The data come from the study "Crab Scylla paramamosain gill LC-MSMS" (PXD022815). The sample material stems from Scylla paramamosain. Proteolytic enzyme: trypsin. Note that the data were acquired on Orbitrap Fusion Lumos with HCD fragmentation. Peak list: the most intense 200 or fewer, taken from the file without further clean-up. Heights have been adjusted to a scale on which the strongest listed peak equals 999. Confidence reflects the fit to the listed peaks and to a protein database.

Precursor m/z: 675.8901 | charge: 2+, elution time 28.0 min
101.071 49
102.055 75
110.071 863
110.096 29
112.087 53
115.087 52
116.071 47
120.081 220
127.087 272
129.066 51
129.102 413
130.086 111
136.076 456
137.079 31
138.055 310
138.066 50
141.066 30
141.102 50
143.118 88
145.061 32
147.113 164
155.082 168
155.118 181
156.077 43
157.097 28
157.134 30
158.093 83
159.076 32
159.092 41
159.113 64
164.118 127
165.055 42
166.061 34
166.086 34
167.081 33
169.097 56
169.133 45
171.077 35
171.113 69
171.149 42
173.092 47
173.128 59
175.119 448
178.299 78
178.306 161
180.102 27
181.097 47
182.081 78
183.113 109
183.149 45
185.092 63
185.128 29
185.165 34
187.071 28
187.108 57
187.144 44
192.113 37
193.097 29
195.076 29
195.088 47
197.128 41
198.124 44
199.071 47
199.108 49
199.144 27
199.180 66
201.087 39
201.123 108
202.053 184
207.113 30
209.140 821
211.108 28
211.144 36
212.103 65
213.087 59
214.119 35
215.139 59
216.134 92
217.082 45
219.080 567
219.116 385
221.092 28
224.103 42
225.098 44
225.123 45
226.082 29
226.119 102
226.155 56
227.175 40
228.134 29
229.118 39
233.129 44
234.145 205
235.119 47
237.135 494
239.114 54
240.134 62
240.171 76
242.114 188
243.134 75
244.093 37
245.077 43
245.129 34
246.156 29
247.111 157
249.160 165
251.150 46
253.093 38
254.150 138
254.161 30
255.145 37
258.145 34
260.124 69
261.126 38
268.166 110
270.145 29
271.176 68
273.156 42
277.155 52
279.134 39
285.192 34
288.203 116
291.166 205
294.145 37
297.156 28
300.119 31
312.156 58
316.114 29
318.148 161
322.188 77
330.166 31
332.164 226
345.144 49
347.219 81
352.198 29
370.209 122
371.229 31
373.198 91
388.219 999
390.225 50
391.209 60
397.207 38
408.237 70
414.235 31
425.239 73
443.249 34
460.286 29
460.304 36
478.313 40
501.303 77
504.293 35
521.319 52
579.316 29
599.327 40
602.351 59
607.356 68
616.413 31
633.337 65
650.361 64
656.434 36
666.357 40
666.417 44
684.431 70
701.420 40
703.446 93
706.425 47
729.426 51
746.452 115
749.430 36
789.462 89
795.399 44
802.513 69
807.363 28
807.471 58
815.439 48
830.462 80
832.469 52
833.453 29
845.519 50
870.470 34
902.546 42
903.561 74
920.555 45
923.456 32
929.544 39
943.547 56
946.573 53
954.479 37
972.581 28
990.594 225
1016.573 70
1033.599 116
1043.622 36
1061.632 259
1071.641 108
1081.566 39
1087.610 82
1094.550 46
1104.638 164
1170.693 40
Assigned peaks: E immonium (102.055); H immonium (110.071); y1-H2O (129.102); y1-NH3 (130.086); y1 (147.113); a2 (209.140); y2-H2O (216.134); int. PGS-H2O (224.103); y2 (234.145); b2 (237.135); int. PGS (242.114); int. LPG (268.166); y3-H2O (273.156); y3 (291.166); int. EVT-H2O (312.156); int. EVT (330.166); y4-H2O (370.209); y4 (388.219); b3-H2O (390.225); b3-NH3 (391.209); b3 (408.237); int. K(carb)IE (414.235); int. IEVT (443.249); y5 (501.303); b4-NH3 (504.293); b4 (521.319); y6 (602.351); y11²⁺ (607.356); b5-NH3 (633.337); b5 (650.361); y7 (701.420); b6 (749.430); y8 (830.462); b7-H2O (832.469); b7-NH3 (833.453); y9 (943.547)
Putative peptide: HVK(carb)IEVTLPGSK, fairly confident, 90%
Theoretical neutral mass: 1349.7667 Da
Matched intensity: 33%
Cleavages seen: 11 of 11
Neutral mass: 1349.766 Da